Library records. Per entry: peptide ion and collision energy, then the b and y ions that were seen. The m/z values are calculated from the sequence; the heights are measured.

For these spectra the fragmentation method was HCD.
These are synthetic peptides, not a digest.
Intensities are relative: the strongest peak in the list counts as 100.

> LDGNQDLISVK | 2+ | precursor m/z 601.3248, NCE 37
m/z 147.113 (I 67) (y1) / m/z 229.118 (I 50) (b2) / m/z 246.181 (I 21) (y2) / m/z 286.140 (I 9) (b3) / m/z 333.213 (I 100) (y3) / m/z 400.183 (I 6) (b4) / m/z 446.297 (I 44) (y4) / m/z 528.241 (I 13) (b5) / m/z 559.381 (I 30) (y5) / m/z 643.268 (I 13) (b6)
m/z 674.408 (I 31) (y6) / m/z 756.352 (I 4) (b7) / m/z 802.467 (I 13) (y7) / m/z 916.510 (I 6) (y8) / m/z 973.531 (I 27) (y9) / m/z 1088.558 (I 24) (y10)

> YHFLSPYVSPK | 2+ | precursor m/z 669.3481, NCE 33
m/z 147.113 (I 8) (y1) / m/z 244.166 (I 30) (y2) / m/z 301.130 (I 100) (b2) / m/z 331.198 (I 27) (y3) / m/z 430.266 (I 5) (y4) / m/z 448.198 (I 35) (b3) / m/z 561.282 (I 3) (b4) / m/z 587.816 (I 21) (y10++) / m/z 593.329 (I 1) (y5) / m/z 648.314 (I 6) (b5)
m/z 690.382 (I 17) (y6) / m/z 745.367 (I 2) (b6) / m/z 777.414 (I 16) (y7) / m/z 890.498 (I 19) (y8) / m/z 908.430 (I 2) (b7) / m/z 1007.499 (I 2) (b8) / m/z 1037.567 (I 38) (y9) / m/z 1094.531 (I 1) (b9)

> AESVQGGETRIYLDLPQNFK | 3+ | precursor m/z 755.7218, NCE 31
m/z 147.113 (I 13) (y1) / m/z 201.087 (I 81) (b2) / m/z 288.119 (I 49) (b3) / m/z 294.181 (I 16) (y2) / m/z 317.171 (I 4) (y5++) / m/z 387.187 (I 8) (b4) / m/z 408.224 (I 19) (y3) / m/z 508.244 (I 1) (b10++) / m/z 515.246 (I 2) (b5) / m/z 536.283 (I 6) (y4)
m/z 629.289 (I 4) (b7) / m/z 633.336 (I 71) (y5) / m/z 646.318 (I 1) (b12++) / m/z 703.893 (I 1) (y11++) / m/z 746.420 (I 47) (y6) / m/z 754.417 (I 15) (y12++) / m/z 818.938 (I 4) (y13++) / m/z 847.449 (I 17) (y14++) / m/z 861.446 (I 15) (y7) / m/z 875.960 (I 100) (y15++)
m/z 939.989 (I 85) (y16++) / m/z 974.531 (I 10) (y8) / m/z 989.523 (I 18) (y17++) / m/z 1015.480 (I 2) (b10) / m/z 1033.039 (I 45) (y18++) / m/z 1128.564 (I 2) (b11) / m/z 1137.594 (I 6) (y9)

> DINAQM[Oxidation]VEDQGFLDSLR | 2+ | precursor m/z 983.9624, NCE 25
m/z 175.119 (I 39) (y1) / m/z 229.118 (I 28) (b2) / m/z 288.203 (I 17) (y2) / m/z 343.161 (I 59) (b3) / m/z 375.235 (I 61) (y3) / m/z 414.198 (I 52) (b4) / m/z 490.262 (I 59) (y4) / m/z 542.257 (I 34) (b5) / m/z 603.346 (I 74) (y5) / m/z 689.292 (I 44) (b6)
m/z 750.414 (I 20) (y6) / m/z 777.367 (I 21) (y13++) / m/z 788.361 (I 42) (b7) / m/z 807.436 (I 86) (y7) / m/z 812.885 (I 24) (y14++) / m/z 869.907 (I 50) (y15++) / m/z 917.403 (I 24) (b8) / m/z 935.495 (I 60) (y8) / m/z 1050.521 (I 72) (y9) / m/z 1179.564 (I 100) (y10)
m/z 1278.632 (I 61) (y11) / m/z 1364.579 (I 16) (b12) / m/z 1425.668 (I 42) (y12)

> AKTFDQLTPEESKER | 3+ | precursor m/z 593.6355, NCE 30
m/z 175.119 (I 6) (y1) / m/z 200.139 (I 23) (b2) / m/z 260.148 (I 3) (y4++) / m/z 301.187 (I 4) (b3) / m/z 304.162 (I 2) (y2) / m/z 324.669 (I 1) (y5++) / m/z 346.174 (I 5) (b6++) / m/z 402.716 (I 2) (b7++) / m/z 432.257 (I 2) (y3) / m/z 437.717 (I 78) (y7++)
m/z 448.255 (I 2) (b4) / m/z 453.240 (I 8) (b8++) / m/z 488.241 (I 12) (y8++) / m/z 519.289 (I 14) (y4) / m/z 544.783 (I 2) (y9++) / m/z 563.282 (I 6) (b5) / m/z 566.288 (I 1) (b10++) / m/z 608.812 (I 4) (y10++) / m/z 648.331 (I 19) (y5) / m/z 666.326 (I 6) (y11++)
m/z 674.325 (I 4) (b12++) / m/z 691.341 (I 16) (b6) / m/z 739.860 (I 8) (y12++) / m/z 777.374 (I 12) (y6) / m/z 790.384 (I 26) (y13++) / m/z 804.425 (I 14) (b7) / m/z 874.427 (I 100) (y7) / m/z 905.473 (I 9) (b8) / m/z 975.474 (I 18) (y8) / m/z 1088.558 (I 4) (y9)
m/z 1331.644 (I 1) (y11)

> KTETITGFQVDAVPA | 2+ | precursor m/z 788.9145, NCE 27
m/z 187.108 (I 100) (y2) / m/z 286.176 (I 2) (y3) / m/z 503.764 (I 4) (b9++) / m/z 553.298 (I 2) (b10++) / m/z 573.324 (I 5) (b5) / m/z 610.812 (I 14) (b11++) / m/z 646.330 (I 8) (b12++) / m/z 674.372 (I 3) (b6) / m/z 695.864 (I 1) (b13++) / m/z 878.462 (I 5) (b8)
m/z 1006.520 (I 5) (b9) / m/z 1105.589 (I 3) (b10) / m/z 1220.616 (I 2) (b11) / m/z 1291.653 (I 10) (b12) / m/z 1390.721 (I 30) (b13)

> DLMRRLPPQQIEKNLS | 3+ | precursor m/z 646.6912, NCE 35
m/z 106.050 (I 9) (y1) / m/z 219.134 (I 20) (y2) / m/z 229.118 (I 16) (b2) / m/z 333.177 (I 1) (y3) / m/z 336.684 (I 12) (b5++) / m/z 393.226 (I 6) (b6++) / m/z 441.753 (I 3) (b7++) / m/z 461.272 (I 3) (y4) / m/z 490.279 (I 4) (b8++) / m/z 516.260 (I 4) (b4)
m/z 554.308 (I 17) (b9++) / m/z 577.314 (I 4) (y10++) / m/z 618.338 (I 35) (b10++) / m/z 672.361 (I 3) (b5) / m/z 674.880 (I 24) (b11++) / m/z 739.401 (I 87) (b12++) / m/z 785.445 (I 3) (b6) / m/z 803.448 (I 100) (b13++) / m/z 860.470 (I 43) (b14++)

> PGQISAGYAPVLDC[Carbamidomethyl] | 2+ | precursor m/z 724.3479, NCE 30
m/z 179.048 (I 100) (y1) / m/z 283.140 (I 24) (b3) / m/z 294.075 (I 77) (y2) / m/z 396.224 (I 17) (b4) / m/z 407.159 (I 19) (y3) / m/z 483.256 (I 6) (b5) / m/z 554.293 (I 6) (b6) / m/z 603.281 (I 47) (y5) / m/z 611.315 (I 6) (b7) / m/z 674.318 (I 21) (y6)
m/z 774.378 (I 21) (b8) / m/z 845.415 (I 38) (b9) / m/z 1041.536 (I 19) (b11) / m/z 1269.647 (I 7) (b13)

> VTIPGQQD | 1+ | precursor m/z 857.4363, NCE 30
m/z 262.103 (I 5) (y2) / m/z 390.162 (I 3) (y3) / m/z 447.183 (I 3) (y4) / m/z 544.236 (I 100) (y5) / m/z 657.320 (I 8) (y6)

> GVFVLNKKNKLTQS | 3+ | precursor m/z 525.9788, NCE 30
m/z 106.050 (I 4) (y1) / m/z 157.097 (I 14) (b2) / m/z 234.108 (I 3) (y2) / m/z 304.166 (I 9) (b3) / m/z 335.156 (I 3) (y3) / m/z 448.240 (I 1) (y4) / m/z 473.788 (I 1) (y8++) / m/z 530.809 (I 7) (y9++) / m/z 576.335 (I 1) (y5) / m/z 587.351 (I 39) (y10++)
m/z 636.885 (I 31) (y11++) / m/z 671.914 (I 1) (b12++) / m/z 690.378 (I 3) (y6) / m/z 710.420 (I 100) (y12++) / m/z 735.943 (I 1) (b13++) / m/z 818.473 (I 4) (y7) / m/z 946.568 (I 1) (y8) / m/z 1060.611 (I 2) (y9)

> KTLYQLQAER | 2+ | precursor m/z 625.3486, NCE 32
m/z 175.119 (I 28) (y1) / m/z 230.150 (I 17) (b2) / m/z 304.162 (I 4) (y2) / m/z 343.234 (I 9) (b3) / m/z 374.224 (I 2) (b6++) / m/z 375.199 (I 15) (y3) / m/z 454.235 (I 2) (y7++) / m/z 503.257 (I 28) (y4) / m/z 506.297 (I 6) (b4) / m/z 616.341 (I 79) (y5)
m/z 634.356 (I 4) (b5) / m/z 744.400 (I 64) (y6) / m/z 747.440 (I 4) (b6) / m/z 875.499 (I 2) (b7) / m/z 907.463 (I 96) (y7) / m/z 1020.547 (I 96) (y8) / m/z 1075.578 (I 2) (b9) / m/z 1121.595 (I 100) (y9)

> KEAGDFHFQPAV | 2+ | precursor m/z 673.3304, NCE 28
m/z 189.123 (I 6) (y2) / m/z 258.145 (I 2) (b2) / m/z 286.176 (I 100) (y3) / m/z 329.182 (I 2) (b3) / m/z 393.182 (I 5) (b7++) / m/z 414.235 (I 6) (y4) / m/z 466.717 (I 6) (b8++) / m/z 501.230 (I 6) (b5) / m/z 530.746 (I 43) (b9++) / m/z 579.272 (I 12) (b10++)
m/z 614.791 (I 41) (b11++) / m/z 648.299 (I 4) (b6) / m/z 698.362 (I 3) (y6) / m/z 785.358 (I 12) (b7) / m/z 845.430 (I 4) (y7) / m/z 932.426 (I 17) (b8) / m/z 1017.479 (I 2) (y9) / m/z 1060.485 (I 57) (b9) / m/z 1088.516 (I 7) (y10) / m/z 1217.559 (I 5) (y11)